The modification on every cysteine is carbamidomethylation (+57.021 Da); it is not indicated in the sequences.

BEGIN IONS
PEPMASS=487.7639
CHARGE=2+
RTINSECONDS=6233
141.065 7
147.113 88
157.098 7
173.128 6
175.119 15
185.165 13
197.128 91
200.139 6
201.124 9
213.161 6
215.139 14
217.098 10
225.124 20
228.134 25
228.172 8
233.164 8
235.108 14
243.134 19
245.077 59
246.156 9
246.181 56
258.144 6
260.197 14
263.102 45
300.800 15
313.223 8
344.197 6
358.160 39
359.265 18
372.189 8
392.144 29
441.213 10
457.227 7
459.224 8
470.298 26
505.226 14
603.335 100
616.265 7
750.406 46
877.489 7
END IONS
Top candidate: (pyro)-ELFDELVK
Probability: 75%
Observed mass: 973.513 Da
Annotated peaks:
y1 147.113
y2 246.181
y3 359.265
y5 603.335
y6 750.406
b2 225.124
b3 372.189
b5 616.265
y2-H2O 228.172
y4-H2O 470.298
a2 197.128
a3 344.197
internal LV-CO 185.165
internal LV 213.161
internal EL-CO 215.139
internal FD-CO 235.108
internal EL 243.134
internal DE 245.077
internal FD 263.102
internal DEL 358.160
internal FDE 392.144
internal DELV 457.227
internal LFDE 505.226

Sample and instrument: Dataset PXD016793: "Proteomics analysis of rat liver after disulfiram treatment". Source organism: Rattus norvegicus. The study asks how long-term dietary disulfiram changes the liver proteome in relation to its anti-obesity effects. Male Sprague-Dawley rats were fed standard diet alone or supplemented with a low or high dose of disulfiram for 12 weeks (8 per group). Livers were analysed by label-free proteomics. Digested with trypsin. Which instrument and fragmentation? Q Exactive and HCD.